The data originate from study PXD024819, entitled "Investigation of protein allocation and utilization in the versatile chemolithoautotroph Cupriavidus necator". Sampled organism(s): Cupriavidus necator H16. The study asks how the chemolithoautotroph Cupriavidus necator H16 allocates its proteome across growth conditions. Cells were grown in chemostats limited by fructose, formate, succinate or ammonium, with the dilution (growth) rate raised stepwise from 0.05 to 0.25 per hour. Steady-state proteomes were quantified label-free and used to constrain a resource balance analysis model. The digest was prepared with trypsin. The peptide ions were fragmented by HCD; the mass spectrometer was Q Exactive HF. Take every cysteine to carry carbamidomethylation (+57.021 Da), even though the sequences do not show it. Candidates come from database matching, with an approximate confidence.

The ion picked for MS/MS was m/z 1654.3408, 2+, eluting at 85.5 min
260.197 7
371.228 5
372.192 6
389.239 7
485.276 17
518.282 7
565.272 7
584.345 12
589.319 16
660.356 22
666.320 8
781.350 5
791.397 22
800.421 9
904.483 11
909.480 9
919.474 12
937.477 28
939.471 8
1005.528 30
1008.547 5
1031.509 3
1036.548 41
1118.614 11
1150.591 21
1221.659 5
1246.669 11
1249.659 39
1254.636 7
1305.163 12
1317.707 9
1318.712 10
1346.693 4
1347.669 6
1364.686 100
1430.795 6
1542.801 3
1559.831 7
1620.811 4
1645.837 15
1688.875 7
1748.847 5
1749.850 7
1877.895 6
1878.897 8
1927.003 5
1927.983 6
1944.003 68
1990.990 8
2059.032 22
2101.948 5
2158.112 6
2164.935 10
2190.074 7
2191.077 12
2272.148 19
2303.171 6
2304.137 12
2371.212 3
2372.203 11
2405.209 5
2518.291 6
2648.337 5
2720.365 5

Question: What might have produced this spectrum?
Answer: [-17.0265]-QIFLVDTHVNVDPSAEELAQITLMAAEELK 99%

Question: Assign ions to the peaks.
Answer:
260.197,y2
371.228,y3-H2O
372.192,b3
389.239,y3
485.276,b4
518.282,y4
584.345,b5
589.319,y5
660.356,y6
791.397,y7
800.421,b7
904.483,y8
909.480,a8
919.474,b8-H2O
937.477,b8
1005.528,y9
1008.547,a9
1031.509,b19 2+
1036.548,b9
1118.614,y10
1150.591,b10
1221.659,a11
1246.669,y11
1249.659,b11
1254.636,y23 2+
1305.163,y24 2+
1317.707,y12
1318.712,y12 M+1
1347.669,b12-NH3
1364.686,b12
1430.795,y13
1542.801,y14-NH3
1559.831,y14
1645.837,precursor-NH3 2+
1688.875,y15
1748.847,b16
1749.850,b16 M+1
1877.895,b17
1878.897,b17 M+1
1944.003,y18
1990.990,b18
2059.032,y19
2158.112,y20
2190.074,b20
2191.077,b20 M+1
2272.148,y21
2303.171,b21
2371.212,y22
2648.337,b24

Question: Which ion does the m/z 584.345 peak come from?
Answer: That peak, m/z 584.345, is b5: the first 5 residues (QIFLV), charge 1+.

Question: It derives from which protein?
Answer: Malic enzyme (NAD-binding) (maeA, Q0K6Z3), residues 608 to 637.

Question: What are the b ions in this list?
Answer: b3, b4, b5, b7, b8, b9, b10, b11, b12, b16, b17, b18, b19, b20, b21 and b24.